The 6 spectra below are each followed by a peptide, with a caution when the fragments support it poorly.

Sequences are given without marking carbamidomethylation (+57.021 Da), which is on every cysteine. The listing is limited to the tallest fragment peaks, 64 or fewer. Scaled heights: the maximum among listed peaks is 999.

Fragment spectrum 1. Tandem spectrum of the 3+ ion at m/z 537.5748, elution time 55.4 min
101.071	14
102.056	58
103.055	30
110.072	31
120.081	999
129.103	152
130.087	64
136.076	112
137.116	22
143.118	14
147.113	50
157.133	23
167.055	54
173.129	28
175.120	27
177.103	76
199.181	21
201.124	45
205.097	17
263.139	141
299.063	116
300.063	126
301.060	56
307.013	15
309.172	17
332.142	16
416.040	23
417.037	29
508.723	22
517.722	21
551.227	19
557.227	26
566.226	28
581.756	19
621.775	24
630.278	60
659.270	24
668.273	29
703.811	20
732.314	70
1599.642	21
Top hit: FGFPEGSVELYAEK and a calcium ion in place of two protons (+37.947 Da), position not fixed by the fragments
Assignment confidence: uncertain
Interpreted peaks: 147.113 (y1); 581.756 (y10 2+); 630.278 (y11 2+); 703.811 (y12 2+); 732.314 (y13 2+); 205.097 (b2); 129.103 (y1-H2O); 130.087 (y1-NH3); 177.103 (a2); 102.056 (E immonium); 120.081 (F immonium); 136.076 (Y immonium)

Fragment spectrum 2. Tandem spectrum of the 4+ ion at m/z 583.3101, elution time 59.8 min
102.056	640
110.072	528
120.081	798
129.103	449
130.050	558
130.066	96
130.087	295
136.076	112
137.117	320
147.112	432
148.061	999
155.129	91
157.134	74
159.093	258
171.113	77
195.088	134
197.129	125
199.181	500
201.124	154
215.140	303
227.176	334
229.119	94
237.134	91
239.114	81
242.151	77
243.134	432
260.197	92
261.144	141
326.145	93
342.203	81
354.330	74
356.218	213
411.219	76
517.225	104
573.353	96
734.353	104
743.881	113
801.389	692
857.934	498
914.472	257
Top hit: K(+8)VHVTK(+8)DM(ox)TLEGDDLILEIE
Assignment confidence: probable
Modifications: a heavy SILAC label on K1, a heavy SILAC label on K6 and oxidation on M8
Chemical formula: C88[13C]12H168N20[15N]4O36S
Cleavages seen: 7 of 19
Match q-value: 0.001
Protein match: Pyruvate carboxylase, mitochondrial (PC, P11498)
Residues: 1159-1178
Interpreted peaks: 148.061 (y1); 261.144 (y2); 573.353 (b5); 743.881 (b13 2+); 801.389 (b14 2+); 857.934 (b15 2+); 914.472 (b16 2+); 130.050 (y1-H2O); 243.134 (y2-H2O); 356.218 (b3-NH3); 197.129 (int. TL-H2O); 199.181 (int. LI-CO); 201.124 (int. VT); 215.140 (int. TL); 227.176 (int. LI); 229.119 (int. DL); 237.134 (int. VH); 342.203 (int. DLI); 102.056 (E immonium); 110.072 (H immonium)

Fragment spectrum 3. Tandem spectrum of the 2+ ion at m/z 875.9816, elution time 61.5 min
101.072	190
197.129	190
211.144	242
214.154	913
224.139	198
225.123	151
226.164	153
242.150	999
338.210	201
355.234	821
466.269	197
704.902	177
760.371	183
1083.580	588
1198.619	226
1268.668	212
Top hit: QLLQANPILESFGNAK(+8)
Assignment confidence: probable
Modifications: a heavy SILAC label on K16
Chemical formula: C72[13C]6H127N19[15N]2O24
Cleavages seen: 5 of 15
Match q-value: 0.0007
Protein match: Myosin-10 (MYH10, P35580)
Residues: 217-232
Interpreted peaks: 226.164 (y2); 760.371 (y7); 1268.668 (y12); 242.150 (b2); 355.234 (b3); 224.139 (b2-H2O); 225.123 (b2-NH3); 338.210 (b3-NH3); 466.269 (b4-NH3); 101.072 (a1); 214.154 (a2); 211.144 (int. PI)

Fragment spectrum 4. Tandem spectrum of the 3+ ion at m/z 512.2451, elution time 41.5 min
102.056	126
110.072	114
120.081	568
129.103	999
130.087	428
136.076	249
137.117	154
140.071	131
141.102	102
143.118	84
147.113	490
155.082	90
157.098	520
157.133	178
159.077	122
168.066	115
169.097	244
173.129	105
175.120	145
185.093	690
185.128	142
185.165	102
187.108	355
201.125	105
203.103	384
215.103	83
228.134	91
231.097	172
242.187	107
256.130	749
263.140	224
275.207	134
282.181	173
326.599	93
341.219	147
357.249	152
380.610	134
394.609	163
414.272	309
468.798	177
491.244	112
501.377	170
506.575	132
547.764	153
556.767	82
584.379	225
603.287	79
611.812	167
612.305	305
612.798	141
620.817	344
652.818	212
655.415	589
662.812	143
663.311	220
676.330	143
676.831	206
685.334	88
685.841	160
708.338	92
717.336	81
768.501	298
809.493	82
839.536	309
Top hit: TEM(ox)ENEFVLIKK plus a calcium ion in place of two protons (+37.947 Da), site not determined
Assignment confidence: uncertain
Interpreted peaks: 147.113 (y1); 275.207 (y2); 501.377 (y4); 652.818 (y10 2+); 717.336 (y11 2+); 231.097 (b2); 129.103 (y1-H2O); 130.087 (y1-NH3); 620.817 (y10-CH4SO 2+); 685.334 (y11-CH4SO 2+); 708.338 (y11-H2O 2+); 203.103 (a2); 102.056 (E immonium); 120.081 (F immonium)

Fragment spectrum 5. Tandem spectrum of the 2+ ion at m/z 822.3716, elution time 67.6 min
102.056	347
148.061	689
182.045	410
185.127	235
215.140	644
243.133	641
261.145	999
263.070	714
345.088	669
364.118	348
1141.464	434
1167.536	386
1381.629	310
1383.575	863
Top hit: DM(ox)TLEGDDLILEIE and a sodium ion in place of a proton (+21.982 Da), position not fixed by the fragments
Assignment confidence: uncertain
Interpreted peaks: 148.061 (y1); 261.145 (y2); 1167.536 (y10); 263.070 (b2); 364.118 (b3); 1141.464 (b10); 243.133 (y2-H2O); 215.140 (int. TL); 102.056 (E immonium)

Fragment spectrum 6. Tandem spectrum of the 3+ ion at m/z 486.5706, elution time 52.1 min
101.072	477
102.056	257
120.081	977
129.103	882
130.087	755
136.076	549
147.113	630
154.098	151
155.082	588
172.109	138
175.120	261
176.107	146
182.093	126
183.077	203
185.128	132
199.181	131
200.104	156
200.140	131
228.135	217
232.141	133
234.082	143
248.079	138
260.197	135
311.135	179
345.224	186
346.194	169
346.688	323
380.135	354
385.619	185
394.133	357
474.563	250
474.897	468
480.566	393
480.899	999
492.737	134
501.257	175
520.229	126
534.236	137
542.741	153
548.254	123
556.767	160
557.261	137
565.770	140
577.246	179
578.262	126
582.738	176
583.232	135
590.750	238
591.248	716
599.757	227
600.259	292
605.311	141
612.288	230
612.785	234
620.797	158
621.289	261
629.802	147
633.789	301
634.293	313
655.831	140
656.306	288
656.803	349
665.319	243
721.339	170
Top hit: QAQEYEALLNIK with a calcium ion in place of two protons (+37.947 Da) (unlocalised)
Assignment confidence: probable
Protein match: Keratin, type I cytoskeletal 18 (KRT18, P05783)
Residues: 359-370
Interpreted peaks: 147.113 (y1); 260.197 (y2); 501.257 (y8 2+); 565.770 (y9 2+); 629.802 (y10 2+); 665.319 (y11 2+); 200.104 (b2); 129.103 (y1-H2O); 130.087 (y1-NH3); 492.737 (y8-NH3 2+); 556.767 (y9-H2O 2+); 557.261 (y9-NH3 2+); 620.797 (y10-H2O 2+); 621.289 (y10-NH3 2+); 656.306 (y11-H2O 2+); 656.803 (y11-NH3 2+); 182.093 (b2-H2O); 183.077 (b2-NH3); 311.135 (b3-NH3); 101.072 (a1); 172.109 (a2); 480.566 (prec-H2O 3+); 480.899 (prec-NH3 3+); 102.056 (E immonium); 136.076 (Y immonium)

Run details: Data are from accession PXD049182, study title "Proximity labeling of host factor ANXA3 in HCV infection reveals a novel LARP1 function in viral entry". Protein digestion was performed with trypsin. How were the spectra acquired? On Q Exactive, using HCD.